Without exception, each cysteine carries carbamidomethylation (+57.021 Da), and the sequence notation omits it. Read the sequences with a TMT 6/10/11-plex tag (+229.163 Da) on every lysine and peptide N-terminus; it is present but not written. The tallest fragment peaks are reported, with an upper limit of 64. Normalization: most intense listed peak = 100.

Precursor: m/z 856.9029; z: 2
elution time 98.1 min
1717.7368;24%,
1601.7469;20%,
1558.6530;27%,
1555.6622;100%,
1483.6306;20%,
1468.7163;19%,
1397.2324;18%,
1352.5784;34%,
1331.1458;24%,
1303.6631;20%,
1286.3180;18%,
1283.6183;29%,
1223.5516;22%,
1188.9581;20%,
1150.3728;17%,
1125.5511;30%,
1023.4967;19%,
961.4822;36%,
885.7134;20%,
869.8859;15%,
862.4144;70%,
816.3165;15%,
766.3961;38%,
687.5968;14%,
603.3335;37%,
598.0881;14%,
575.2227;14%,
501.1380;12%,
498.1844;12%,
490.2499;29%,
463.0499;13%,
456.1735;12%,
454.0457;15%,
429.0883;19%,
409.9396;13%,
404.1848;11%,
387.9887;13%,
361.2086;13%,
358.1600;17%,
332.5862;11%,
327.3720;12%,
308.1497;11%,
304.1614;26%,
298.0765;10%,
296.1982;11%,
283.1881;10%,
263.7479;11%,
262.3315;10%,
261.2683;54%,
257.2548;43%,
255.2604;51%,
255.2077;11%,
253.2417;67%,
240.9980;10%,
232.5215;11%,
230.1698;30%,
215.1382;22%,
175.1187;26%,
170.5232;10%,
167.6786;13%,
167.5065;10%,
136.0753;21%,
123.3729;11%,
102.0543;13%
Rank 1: MELYQEEQEER
Certainty: confident
Monoisotopic mass: 1711.7926 Da; Mass error: -0.8 ppm; Explained intensity: 21%; Bonds covered: 7 of 10; Species: Mytilus galloprovincialis; Neutral mass: 1711.791 Da; Residues the ladder does not order: Q5-E6, E7-E9
Ion assignments:
1717.7368;24% [?],
1601.7469;20% [?],
1558.6530;27% [?],
1555.6622;100% [?],
1483.6306;20% [?],
1468.7163;19% [?],
1397.2324;18% [?],
1352.5784;34% [y10],
1331.1458;24% [?],
1303.6631;20% [?],
1286.3180;18% [?],
1283.6183;29% [?],
1223.5516;22% [y9],
1188.9581;20% [?],
1150.3728;17% [?],
1125.5511;30% [?],
1023.4967;19% [b6],
961.4822;36% [?],
885.7134;20% [?],
869.8859;15% [?],
862.4144;70% [?],
816.3165;15% [?],
766.3961;38% [b4],
687.5968;14% [?],
603.3335;37% [b3],
598.0881;14% [?],
575.2227;14% [?],
501.1380;12% [?],
498.1844;12% [?],
490.2499;29% [b2],
463.0499;13% [?],
456.1735;12% [?],
454.0457;15% [?],
429.0883;19% [?],
409.9396;13% [?],
404.1848;11% [?],
387.9887;13% [?],
361.2086;13% [b1],
358.1600;17% [?],
332.5862;11% [?],
327.3720;12% [?],
308.1497;11% [?],
304.1614;26% [y2],
298.0765;10% [?],
296.1982;11% [?],
283.1881;10% [?],
263.7479;11% [?],
262.3315;10% [?],
261.2683;54% [?],
257.2548;43% [?],
255.2604;51% [?],
255.2077;11% [?],
253.2417;67% [?],
240.9980;10% [?],
232.5215;11% [?],
230.1698;30% [tag ion],
215.1382;22% [?],
175.1187;26% [y1],
170.5232;10% [?],
167.6786;13% [?],
167.5065;10% [?],
136.0753;21% [imm(Y)],
123.3729;11% [?],
102.0543;13% [imm(E)]

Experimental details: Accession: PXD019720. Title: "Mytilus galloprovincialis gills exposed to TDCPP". The analysed material came from Mytilus galloprovincialis. Recorded for this sample: run type: fraction series; material: gills; mixed conditions: control, solvent control (acetone) and TDCPP 10 µg/L at 7 and 28 days; extract: high pH reversed-phase peptide fraction; fraction: fraction 1. Protein cleavage by trypsin. Spectrometer: LTQ Orbitrap Elite.